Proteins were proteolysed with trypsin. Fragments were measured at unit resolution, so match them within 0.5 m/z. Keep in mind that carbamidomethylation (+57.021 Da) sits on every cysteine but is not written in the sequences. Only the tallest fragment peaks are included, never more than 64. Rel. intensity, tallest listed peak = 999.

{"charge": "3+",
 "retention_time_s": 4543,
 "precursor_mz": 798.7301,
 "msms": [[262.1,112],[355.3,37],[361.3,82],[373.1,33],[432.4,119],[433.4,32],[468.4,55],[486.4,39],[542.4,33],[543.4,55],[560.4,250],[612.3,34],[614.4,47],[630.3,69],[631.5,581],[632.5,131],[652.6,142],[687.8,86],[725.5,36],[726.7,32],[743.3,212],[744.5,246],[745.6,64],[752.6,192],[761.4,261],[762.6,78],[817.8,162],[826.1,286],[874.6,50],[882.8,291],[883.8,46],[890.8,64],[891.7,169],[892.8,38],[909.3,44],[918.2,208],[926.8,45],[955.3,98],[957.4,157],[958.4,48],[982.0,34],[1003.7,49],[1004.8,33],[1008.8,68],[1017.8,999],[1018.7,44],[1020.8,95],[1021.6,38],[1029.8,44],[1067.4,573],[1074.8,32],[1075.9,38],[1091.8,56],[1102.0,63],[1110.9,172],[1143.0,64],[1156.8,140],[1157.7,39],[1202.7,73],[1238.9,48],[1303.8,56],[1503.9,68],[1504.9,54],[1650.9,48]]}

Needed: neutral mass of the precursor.
2393.168 Da, obtained as 3 × (m/z − 1.00728).

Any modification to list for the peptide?
No, nothing to report.

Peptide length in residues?
The peptide has 23 residues.

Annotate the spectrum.
y2 +SR (262.1), y3 +V (361.3), y4 +A (432.4), y5 +Q (560.4), y6 +A (631.5), y7 +L (744.5), y8 +F (891.7), y9 +E (1020.8), y10 +A (1091.8), y11 +F (1238.9), y15 2+ (817.8), y17 2+ +SM (926.8), y18 2+ +G (955.3), b5 (486.4), b7 +GS (630.3), b8 +M (761.4), b10 +PV (957.4), b12 +AQ (1156.8), b13 +F (1303.8), b13 2+ (652.6), b14 2+ +A (687.8), b15 +E (1503.9), b15 2+ (752.6), b16 +F (1650.9), b16 2+ (826.1), b18 2+ +LA (918.2), b19 2+ +Q (982.0), b20 2+ +A (1017.8), b21 2+ +V (1067.4), b22 2+ +S (1110.9), y5-H2O (542.4), y6-NH3 (614.4), b4-H2O (355.3), b5-H2O (468.4), b7-H2O (612.3), b8-H2O or b15-H2O 2+ (743.3), b17 2+ or y16 2+ (882.8), y4 isotope (433.4), y6 isotope (632.5), y7 isotope (745.6), b8 isotope (762.6), y8 isotope (892.8), b10 isotope (958.4), y9 isotope (1021.6), b12 isotope (1157.7), b15 isotope (1504.9)

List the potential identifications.
EGADLGSMPVAQFAEFLAQAVSR
Chance of being right: 99%